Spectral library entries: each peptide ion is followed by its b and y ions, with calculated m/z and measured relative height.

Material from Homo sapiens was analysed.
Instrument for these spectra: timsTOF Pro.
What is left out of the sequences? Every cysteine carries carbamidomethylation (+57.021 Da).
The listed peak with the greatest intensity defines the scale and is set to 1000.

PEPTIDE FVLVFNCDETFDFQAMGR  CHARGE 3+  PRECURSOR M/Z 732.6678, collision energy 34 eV
360.2282(839) = b3,363.1809(366) = y3,412.6896(1000) = y7^2+,
434.2180(500) = y4,459.2966(491) = b4,562.2766(89) = y5,
709.3450(384) = y6,720.4079(196) = b6,824.3719(89) = y7,
971.4404(518) = y8

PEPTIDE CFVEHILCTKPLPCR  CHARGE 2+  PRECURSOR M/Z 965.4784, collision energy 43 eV
335.1496(607) = y2,432.2024(658) = y3,536.2173(1000) = b4,
545.2864(291) = y4,642.3392(570) = y5,673.2762(481) = b5

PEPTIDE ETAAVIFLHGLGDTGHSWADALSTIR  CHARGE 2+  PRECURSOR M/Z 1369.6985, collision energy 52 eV
472.2402(179) = b5,476.2827(1000) = y4,660.4039(196) = y6,
775.4308(196) = y7,982.5356(661) = b9,1039.5571(196) = b10,
1119.5793(428) = y10

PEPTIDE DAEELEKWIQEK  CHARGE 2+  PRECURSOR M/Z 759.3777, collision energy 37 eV
276.1554(357) = y2,316.1139(414) = b3,404.2140(786) = y3,
445.1565(1000) = b4,517.2980(357) = y4,558.2406(143) = b5,
687.2832(757) = b6,703.3774(914) = y5,815.3781(314) = b7,
831.4723(357) = y6,960.5149(329) = y7,1001.4575(314) = b8,
1073.5990(143) = y8,1114.5415(343) = b9,1202.6416(143) = y9

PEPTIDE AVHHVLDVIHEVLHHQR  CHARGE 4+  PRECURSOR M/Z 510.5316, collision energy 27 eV
303.1775(339) = y2,308.1717(241) = b3,386.7086(482) = b7^2+,
440.2365(286) = y3,445.2306(339) = b4,528.2783(1000) = y8^2+,
544.2991(464) = b5,577.2953(509) = y4,584.8203(500) = y9^2+,
625.8356(116) = b11^2+,634.3546(357) = y10^2+,690.3794(232) = y5,
691.8680(268) = y11^2+,748.4100(473) = y12^2+,772.4100(473) = b7,
789.4478(250) = y6,800.4413(428) = b14^2+,871.4785(348) = b8,
918.4904(268) = y7,984.5625(420) = b9,1055.5493(179) = y8

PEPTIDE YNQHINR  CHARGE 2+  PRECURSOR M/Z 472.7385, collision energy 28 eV
289.1619(360) = y2,402.2459(1000) = y3,539.3049(573) = y4,
543.2310(333) = b4,667.3634(720) = y5,781.4064(613) = y6

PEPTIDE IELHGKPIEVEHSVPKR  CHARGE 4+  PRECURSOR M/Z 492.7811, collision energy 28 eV
243.1339(59) = b2,250.1712(171) = y4^2+,303.2139(347) = y2,
339.7003(329) = b6^2+,362.2166(418) = y6^2+,388.2267(523) = b7^2+,
400.2667(1000) = y3,426.7379(347) = y7^2+,476.2722(224) = y8^2+,
493.2769(465) = b4,499.3351(871) = y4,509.2900(359) = b9^2+,
540.7935(318) = y9^2+,550.2984(241) = b5,558.8242(165) = b10^2+,
586.3671(547) = y5,597.3355(424) = y10^2+,623.3455(129) = b11^2+,
645.8619(271) = y11^2+,678.3933(259) = b6,691.8750(59) = b12^2+,
723.4260(482) = y6,738.4201(306) = y13^2+,852.4686(323) = y7,
863.4916(265) = y15^2+,951.5370(259) = y8,1080.5796(165) = y9,
1290.7164(235) = y11

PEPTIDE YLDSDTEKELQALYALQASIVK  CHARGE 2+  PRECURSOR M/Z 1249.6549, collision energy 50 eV
517.3344(164) = y5,645.3930(853) = y6,758.4771(410) = y7,
824.3309(1000) = b7,829.5142(164) = y8,992.5775(508) = y9,
1417.8413(164) = y13

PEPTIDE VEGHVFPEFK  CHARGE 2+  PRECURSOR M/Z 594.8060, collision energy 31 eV
286.1397(96) = b3,294.1812(526) = y2,423.1987(886) = b4,
423.2238(798) = y3,520.2766(202) = y4,522.2671(1000) = b5,
667.3450(421) = y5,669.3355(395) = b6,766.3882(211) = b7,
766.4134(553) = y6,895.4308(570) = b8,960.4938(184) = y8,
1089.5364(88) = y9

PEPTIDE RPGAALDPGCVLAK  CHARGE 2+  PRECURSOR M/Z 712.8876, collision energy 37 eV
218.1499(358) = y2,254.1611(163) = b2,311.1826(420) = b3,
331.2340(412) = y3,430.3024(319) = y4,453.2568(148) = b5,
566.3409(230) = b6,647.3545(214) = y6,681.3679(1000) = b7,
744.4073(471) = y7,778.4206(343) = b8,835.4421(276) = b9,
859.4342(272) = y8,995.4727(257) = b10,1094.5411(51) = b11,
1207.6252(109) = b12,1268.6667(292) = y13

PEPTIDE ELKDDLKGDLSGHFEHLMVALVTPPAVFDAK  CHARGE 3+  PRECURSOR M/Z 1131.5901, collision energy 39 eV
579.3137(620) = y5,714.3668(291) = b6,844.4564(468) = y8,
945.5040(481) = y9,967.9839(1000) = b17^2+,1033.5043(405) = b18^2+,
1044.5724(127) = y10,1083.0385(456) = b19^2+,1118.5570(506) = b20^2+,
1127.5942(722) = b10,1133.5881(874) = y21^2+,1190.1301(443) = y22^2+,
1224.6332(405) = b22^2+,1275.1571(342) = b23^2+,1276.1543(342) = y24^2+

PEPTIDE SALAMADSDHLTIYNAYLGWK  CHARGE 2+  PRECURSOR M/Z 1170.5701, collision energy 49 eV
333.1921(536) = y2,343.1976(893) = b4,390.2136(518) = y3,
474.2381(786) = b5,503.2976(786) = y4,545.2752(447) = b6,
660.3021(268) = b7,666.3610(714) = y5,737.3981(482) = y6,
851.4410(179) = y7,1014.5043(1000) = y8,1213.5518(357) = b12,
1228.6361(393) = y10,1341.7201(500) = y11,1674.7792(804) = b16